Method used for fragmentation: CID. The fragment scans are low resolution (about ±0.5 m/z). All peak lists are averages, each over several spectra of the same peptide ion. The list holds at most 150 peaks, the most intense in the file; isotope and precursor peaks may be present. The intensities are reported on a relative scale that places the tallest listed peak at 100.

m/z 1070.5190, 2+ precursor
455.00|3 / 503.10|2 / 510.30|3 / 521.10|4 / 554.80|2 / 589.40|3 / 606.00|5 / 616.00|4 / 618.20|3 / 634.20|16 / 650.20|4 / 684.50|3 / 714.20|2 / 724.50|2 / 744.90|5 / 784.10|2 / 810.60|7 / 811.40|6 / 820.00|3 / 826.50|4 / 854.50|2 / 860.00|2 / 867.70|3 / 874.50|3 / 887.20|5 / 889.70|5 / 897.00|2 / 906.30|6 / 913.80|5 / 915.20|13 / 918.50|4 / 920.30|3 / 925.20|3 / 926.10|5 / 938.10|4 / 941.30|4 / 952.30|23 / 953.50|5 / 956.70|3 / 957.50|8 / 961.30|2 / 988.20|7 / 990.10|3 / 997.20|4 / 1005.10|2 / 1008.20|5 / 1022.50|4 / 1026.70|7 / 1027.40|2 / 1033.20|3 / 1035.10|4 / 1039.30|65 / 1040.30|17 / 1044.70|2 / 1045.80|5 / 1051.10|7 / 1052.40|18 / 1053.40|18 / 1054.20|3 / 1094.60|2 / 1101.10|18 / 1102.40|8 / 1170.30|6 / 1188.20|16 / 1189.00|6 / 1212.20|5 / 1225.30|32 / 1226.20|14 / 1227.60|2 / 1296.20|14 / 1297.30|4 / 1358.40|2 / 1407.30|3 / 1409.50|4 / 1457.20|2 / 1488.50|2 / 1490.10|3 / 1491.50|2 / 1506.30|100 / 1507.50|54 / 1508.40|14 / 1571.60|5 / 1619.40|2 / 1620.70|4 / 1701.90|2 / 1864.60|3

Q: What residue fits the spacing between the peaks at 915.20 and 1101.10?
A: The match is tryptophan (W): gap 185.90, residue mass 186.08.

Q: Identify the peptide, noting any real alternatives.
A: EYLDIPLAWSPGDMIYEK (99%)

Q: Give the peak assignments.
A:
| m/z | ion |
|---|---|
| 1506.30 | y13 |
| 1039.30 | y9 |
| 1507.50 | y13 isotope |
| 1225.30 | y10 |
| 952.30 | y8 |
| 1101.10 | b9 |
| 1040.30 | y9 isotope |
| 1188.20 | b10 |
| 634.20 | b5 |
| 1226.20 | y10 isotope |
| 1296.20 | y11 |
| 915.20 | b8 |
| 1189.00 | b10 isotope |
| 1170.30 | b10-H2O |
| 887.20 | a8 |
| 606.00 | a5 |
| 616.00 | b5-H2O |
| 521.10 | b4 |
| 1409.50 | y12 |
| 1297.30 | y11 isotope |
| 867.70 | y15(2+) |
| 1864.60 | b16 |
| 503.10 | b4-H2O |
| 1488.50 | y13-H2O |

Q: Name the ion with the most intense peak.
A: m/z 1506.30 represents y13, namely the last 13 residues (PLAWSPGDMIYEK), charge 1+.

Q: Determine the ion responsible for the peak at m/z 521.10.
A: The annotation at m/z 521.10 is b4, which stands for the first 4 residues (EYLD), charge 1+.

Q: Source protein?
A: Dolichyl-diphosphooligosaccharide--protein glycosyltransferase subunit 1 (ost1, Q10176), residues 340 to 357.